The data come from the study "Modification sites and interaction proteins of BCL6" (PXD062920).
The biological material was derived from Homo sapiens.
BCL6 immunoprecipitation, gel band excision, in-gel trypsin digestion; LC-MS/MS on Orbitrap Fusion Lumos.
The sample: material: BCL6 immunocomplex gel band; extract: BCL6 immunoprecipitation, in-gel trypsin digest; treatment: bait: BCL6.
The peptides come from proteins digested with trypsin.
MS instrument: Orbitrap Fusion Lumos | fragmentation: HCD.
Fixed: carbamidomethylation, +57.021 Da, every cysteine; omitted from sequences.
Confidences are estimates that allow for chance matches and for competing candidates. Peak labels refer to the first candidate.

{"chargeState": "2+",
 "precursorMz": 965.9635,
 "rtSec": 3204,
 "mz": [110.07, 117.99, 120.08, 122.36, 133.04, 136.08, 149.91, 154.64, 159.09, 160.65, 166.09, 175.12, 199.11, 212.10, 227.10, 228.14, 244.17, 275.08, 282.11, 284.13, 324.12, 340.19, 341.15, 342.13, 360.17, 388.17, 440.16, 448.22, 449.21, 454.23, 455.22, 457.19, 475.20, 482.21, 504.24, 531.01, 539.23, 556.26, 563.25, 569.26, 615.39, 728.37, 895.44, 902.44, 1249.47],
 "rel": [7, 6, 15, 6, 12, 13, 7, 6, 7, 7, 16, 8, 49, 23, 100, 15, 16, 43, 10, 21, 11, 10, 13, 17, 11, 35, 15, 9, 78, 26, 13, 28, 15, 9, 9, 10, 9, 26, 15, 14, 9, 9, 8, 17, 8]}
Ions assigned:
y1 +F: 166.09
y4 +PEG: 449.21
y5 +N: 563.25
y8 +PEI: 902.44
b2 +CN: 275.08
b3 +L: 388.17
b4 +S: 475.20
b4-H2O: 457.19
b5-H2O: 556.26
a1: 133.04
a3: 360.17
PEG internal: 284.13
DPE-H2O internal: 324.12
PEI internal: 340.19
NPE internal: 341.15
DPE internal: 342.13
PEIN internal: 454.23
immonium F: 120.08
Assignment: CNLSVINLDPEINPEGF [90%]
Molecular formula: C84H131N21O29S
Calculated mass: 1929.9142 Da
Explained intensity: 51%
Cleavages seen: 7 of 16
From protein: B-cell lymphoma 6 protein (BCL6, P41182)
Position in protein: 67-83
Neutral mass: 1929.912 Da
Order not shown by the fragments: C1-N2, V5-D9, P10-I12, P14-G16